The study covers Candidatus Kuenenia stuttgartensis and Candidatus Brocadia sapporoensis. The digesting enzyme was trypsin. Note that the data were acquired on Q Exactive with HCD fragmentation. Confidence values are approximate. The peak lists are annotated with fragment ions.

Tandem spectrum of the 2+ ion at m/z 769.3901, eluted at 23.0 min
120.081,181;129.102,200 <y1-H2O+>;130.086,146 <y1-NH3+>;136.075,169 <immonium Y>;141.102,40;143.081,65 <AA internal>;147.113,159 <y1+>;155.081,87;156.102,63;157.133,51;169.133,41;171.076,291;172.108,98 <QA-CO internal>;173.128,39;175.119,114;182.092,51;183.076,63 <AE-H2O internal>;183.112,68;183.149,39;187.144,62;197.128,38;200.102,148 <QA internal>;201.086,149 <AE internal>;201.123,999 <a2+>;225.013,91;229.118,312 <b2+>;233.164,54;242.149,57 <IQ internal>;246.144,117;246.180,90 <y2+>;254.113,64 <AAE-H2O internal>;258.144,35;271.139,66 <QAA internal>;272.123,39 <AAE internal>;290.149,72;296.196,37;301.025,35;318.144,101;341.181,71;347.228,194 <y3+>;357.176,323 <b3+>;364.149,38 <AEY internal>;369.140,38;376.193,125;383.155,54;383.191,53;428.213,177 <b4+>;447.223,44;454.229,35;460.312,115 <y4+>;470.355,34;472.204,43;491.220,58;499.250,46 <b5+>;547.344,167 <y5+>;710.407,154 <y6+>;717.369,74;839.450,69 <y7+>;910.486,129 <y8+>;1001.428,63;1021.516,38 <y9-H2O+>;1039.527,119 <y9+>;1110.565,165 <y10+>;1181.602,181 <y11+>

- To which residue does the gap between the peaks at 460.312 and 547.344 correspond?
  Here the gap is 87.032, a match for serine (S) with its residue mass of 87.032.

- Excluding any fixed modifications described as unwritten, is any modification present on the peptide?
  None.

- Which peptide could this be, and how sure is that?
  DIQAAEAEYSLTVK (confidence 99%)

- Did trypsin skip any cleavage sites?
  There are none.

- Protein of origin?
  Small ribosomal subunit protein bS20 (rpsT, Q1PYZ4, Kuenenia stuttgartiensis), residues 43 to 56.

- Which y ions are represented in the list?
  y1, y2, y3, y4, y5, y6, y7, y8, y9, y10 and y11.